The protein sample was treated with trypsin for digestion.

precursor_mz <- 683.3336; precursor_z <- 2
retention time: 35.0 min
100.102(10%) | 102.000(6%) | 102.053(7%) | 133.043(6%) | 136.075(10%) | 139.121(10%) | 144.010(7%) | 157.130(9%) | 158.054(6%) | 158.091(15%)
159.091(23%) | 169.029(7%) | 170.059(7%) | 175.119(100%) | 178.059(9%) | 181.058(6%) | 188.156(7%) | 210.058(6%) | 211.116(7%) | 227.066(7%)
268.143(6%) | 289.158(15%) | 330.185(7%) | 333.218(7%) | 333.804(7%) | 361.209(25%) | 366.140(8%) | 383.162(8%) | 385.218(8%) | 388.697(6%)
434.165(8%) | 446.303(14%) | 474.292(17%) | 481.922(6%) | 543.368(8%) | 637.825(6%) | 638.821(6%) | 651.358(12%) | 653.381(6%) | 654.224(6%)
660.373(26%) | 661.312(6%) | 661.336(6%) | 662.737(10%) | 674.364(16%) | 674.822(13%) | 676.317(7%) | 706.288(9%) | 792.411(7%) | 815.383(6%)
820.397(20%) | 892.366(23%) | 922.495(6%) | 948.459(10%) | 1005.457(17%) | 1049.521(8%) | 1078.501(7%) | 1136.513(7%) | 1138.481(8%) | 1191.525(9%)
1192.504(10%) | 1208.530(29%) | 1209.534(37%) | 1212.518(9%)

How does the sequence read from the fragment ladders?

A precursor at m/z 683.3336 with charge 2+ means a neutral mass of 1364.653 Da.

Reading the y ions from the C-terminus, with water plus a proton (19.018) as the start:
y1 175.119: +156.101 = R
y2 289.158: +114.039 = N
y ion 706.288: +417.130 = residues left unassigned
y ion 892.366: +186.078 = W
y ion 1005.457: +113.091 = L/I
The last y ion falls 360.20 short of MH+, which corresponds to M with the terminal +229.16

For the b series, read from the N-terminus and start from a proton (1.007):
b1 361.209: +360.202 = M with the terminal +229.16
b2 474.292: +113.083 = L/I
b3 660.373: +186.081 = W
b4 820.397: +160.024 = C(+57.02)
b5 948.459: +128.062 = Q
b7 1191.525: +243.066 = possibly D + Q, or E + N
MH+ - H2O - last b ion: 156.12 = R

The complement of y 289.158 lies 129.05 from b 948.459: E

Record: peptide [TMT6plex]-MIWC[Carbamidomethyl]QENR, matched; mass 1364.653 Da, calculated. The masses do not tell L from I, so that choice is not read from the ladders.

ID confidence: 0.99
Ions assigned:
mz,ion
133.043,C(cam) immonium
158.091,y1-NH3
159.091,W immonium
175.119,y1
289.158,y2
333.218,a1
361.209,b1
446.303,a2
474.292,b2
660.373,b3
674.822,p-NH3²⁺
706.288,y5
792.411,a4
820.397,b4
892.366,y6
948.459,b5
1005.457,y7
1191.525,b7